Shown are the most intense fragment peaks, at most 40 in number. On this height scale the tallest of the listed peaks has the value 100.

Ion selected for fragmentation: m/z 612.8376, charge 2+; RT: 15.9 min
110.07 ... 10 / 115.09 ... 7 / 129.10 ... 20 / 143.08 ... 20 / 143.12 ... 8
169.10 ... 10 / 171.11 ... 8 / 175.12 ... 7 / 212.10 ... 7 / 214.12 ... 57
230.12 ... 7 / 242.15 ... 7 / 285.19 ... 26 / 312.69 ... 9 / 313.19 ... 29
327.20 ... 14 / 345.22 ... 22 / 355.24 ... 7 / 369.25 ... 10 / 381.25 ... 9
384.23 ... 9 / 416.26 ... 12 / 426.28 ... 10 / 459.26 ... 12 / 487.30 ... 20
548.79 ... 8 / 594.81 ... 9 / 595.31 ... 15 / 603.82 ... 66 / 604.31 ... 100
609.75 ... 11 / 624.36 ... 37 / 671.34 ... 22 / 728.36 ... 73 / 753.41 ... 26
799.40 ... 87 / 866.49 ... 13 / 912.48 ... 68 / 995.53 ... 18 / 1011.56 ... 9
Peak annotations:
ion	m/z
y3	345.22
y4	459.26
y6	671.34
y7	728.36
y8	799.40
y9	912.48
y10	1011.56
b2	143.08
b3	214.12
b4	313.19
b5	426.28
y1-H2O	129.10
y3-H2O	327.20
a2	115.09
a4	285.19
internal AV-CO	143.12
internal AV	171.11
internal NP	212.10
internal AAV	242.15
internal AAVL	355.24
Best hit: AAAVLAGPDNPTK, very high
Chemical formula: C53H89N15O18; Mass error: +7.9 ppm; Backbone bonds with an ion: 8 of 12; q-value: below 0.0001; Protein match: Cofactor-independent phosphoglycerate mutase (C3Y92_13270, A0A4P6HND2); Order not shown by the fragments: P8-D9, P11-K13

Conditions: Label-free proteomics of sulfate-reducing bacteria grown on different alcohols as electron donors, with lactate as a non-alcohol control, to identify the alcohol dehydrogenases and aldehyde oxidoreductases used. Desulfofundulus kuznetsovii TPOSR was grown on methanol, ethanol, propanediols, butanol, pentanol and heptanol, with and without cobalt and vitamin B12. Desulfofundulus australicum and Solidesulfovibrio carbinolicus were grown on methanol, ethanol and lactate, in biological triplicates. Recorded for this sample: material: cells; genotype: wild type; treatment: electron donor: methanol; dose: 20 mM; medium: sulfate basal medium with cobalt and vitamin B12; time: mid-exponential phase. Digested with trypsin. Instrument and fragmentation method: Orbitrap Exploris 480, HCD.